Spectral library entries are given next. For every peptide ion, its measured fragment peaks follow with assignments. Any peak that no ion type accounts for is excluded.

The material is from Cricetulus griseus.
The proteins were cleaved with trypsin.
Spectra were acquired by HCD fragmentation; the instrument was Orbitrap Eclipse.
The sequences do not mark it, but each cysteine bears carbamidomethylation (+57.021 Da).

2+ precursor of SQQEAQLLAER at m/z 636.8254
    mz[175.119] = 315 y1+
    mz[198.089] = 44 b2-H2O+
    mz[199.072] = 68 b2-NH3+
    mz[200.102] = 105 internal-AQ
    mz[216.098] = 629 b2+
    mz[240.098] = 98 internal-QE-H2O
    mz[242.149] = 70 internal-QL
    mz[258.110] = 102 internal-QE
    mz[304.164] = 127 y2+
    mz[327.131] = 97 b3-NH3+
    mz[329.147] = 58 internal-QEA
    mz[344.155] = 173 b3+
    mz[375.200] = 404 y3+
    mz[473.203] = 98 b4+
    mz[488.282] = 308 y4+
    mz[520.278] = 366 y9-H2O++
    mz[584.310] = 151 y10-H2O++
    mz[601.369] = 361 y5+
    mz[627.816] = 128 prec-H2O++
    mz[628.324] = 130 prec-NH3++
    mz[712.407] = 60 y6-NH3+
    mz[729.421] = 412 y6+
    mz[800.461] = 696 y7+
    mz[911.493] = 70 y8-H2O+
    mz[912.477] = 76 y8-NH3+
    mz[929.502] = 737 y8+
    mz[1040.546] = 227 y9-NH3+
    mz[1057.561] = 1000 y9+
Certainty: very high

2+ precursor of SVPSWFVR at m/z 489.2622
    mz[120.080] = 83 immonium F
    mz[157.097] = 168 internal-PS-CO
    mz[159.092] = 135 immonium W
    mz[159.112] = 1000 a2+
    mz[175.119] = 112 y1+
    mz[185.091] = 183 internal-PS
    mz[187.107] = 217 b2+
    mz[396.212] = 957 y6++
    mz[421.256] = 100 y3+
    mz[607.334] = 432 y4+
    mz[694.365] = 631 y5+
    mz[791.418] = 883 y6+
Certainty: very high

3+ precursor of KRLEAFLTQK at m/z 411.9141
    mz[129.102] = 513 y1-H2O+
    mz[130.086] = 456 y1-NH3+
    mz[147.112] = 1000 y1+
    mz[255.653] = 82 b4-NH3++
    mz[257.162] = 106 y2-H2O+
    mz[258.144] = 143 y2-NH3+
    mz[268.177] = 83 b2-NH3+
    mz[275.171] = 129 y2+
    mz[291.173] = 89 b5-NH3++
    mz[373.224] = 74 b6++
    mz[376.216] = 384 y3+
    mz[406.243] = 163 prec-NH3+++
    mz[489.302] = 267 y4+
    mz[510.303] = 125 b4-NH3+
    mz[527.330] = 98 b4+
    mz[581.334] = 316 b5-NH3+
    mz[636.371] = 117 y5+
    mz[728.402] = 157 b6-NH3+
    mz[745.434] = 205 b6+
Certainty: very high